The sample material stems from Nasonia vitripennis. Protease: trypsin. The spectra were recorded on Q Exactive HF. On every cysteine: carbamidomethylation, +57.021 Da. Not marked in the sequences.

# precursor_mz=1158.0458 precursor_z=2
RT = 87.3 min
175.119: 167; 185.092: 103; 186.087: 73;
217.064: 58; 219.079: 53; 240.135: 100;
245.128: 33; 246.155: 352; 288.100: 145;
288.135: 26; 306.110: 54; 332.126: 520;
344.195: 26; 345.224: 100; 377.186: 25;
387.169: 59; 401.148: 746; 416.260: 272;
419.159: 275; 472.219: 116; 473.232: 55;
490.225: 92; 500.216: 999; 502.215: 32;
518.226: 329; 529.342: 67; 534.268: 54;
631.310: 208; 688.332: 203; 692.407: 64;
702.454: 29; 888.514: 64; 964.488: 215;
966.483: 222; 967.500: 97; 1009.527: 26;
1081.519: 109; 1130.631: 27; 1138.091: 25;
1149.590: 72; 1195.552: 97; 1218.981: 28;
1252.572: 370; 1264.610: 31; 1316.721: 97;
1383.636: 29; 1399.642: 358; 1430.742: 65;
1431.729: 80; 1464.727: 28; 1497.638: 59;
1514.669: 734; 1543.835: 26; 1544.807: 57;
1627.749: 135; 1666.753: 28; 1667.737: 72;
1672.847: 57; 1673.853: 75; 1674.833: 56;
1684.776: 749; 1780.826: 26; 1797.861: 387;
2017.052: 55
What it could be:
- [Acetyl]-AAM[Oxidation]SVIGIDFGNDNCYIAVAR (99%)
Elemental formula: C99H155N27O33S2
Cleavages seen: 17 of 20
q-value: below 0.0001
Measured neutral mass: 2314.077 Da
Assignments: [(500.216, "b5-H2O"), (1684.776, "y15"), (401.148, "b4-H2O"), (1514.669, "y13"), (332.126, "b3"), (1797.861, "y16"), (1252.572, "y11"), (1399.642, "y12"), (246.155, "y2"), (518.226, "b5"), (419.159, "b4"), (416.260, "y4"), (966.483, "y8"), (631.310, "b6"), (688.332, "b7"), (175.119, "y1"), (288.100, "AM[Oxidation]S-H2O internal"), (1627.749, "y14"), (185.092, "b2"), (345.224, "y3"), (1195.552, "y10"), (1667.737, "y15-NH3"), (529.342, "y5"), (692.407, "y6"), (1497.638, "y13-NH3"), (306.110, "AM[Oxidation]S internal"), (219.079, "AM[Oxidation] internal"), (1666.753, "y15-H2O"), (1780.826, "y16-NH3")]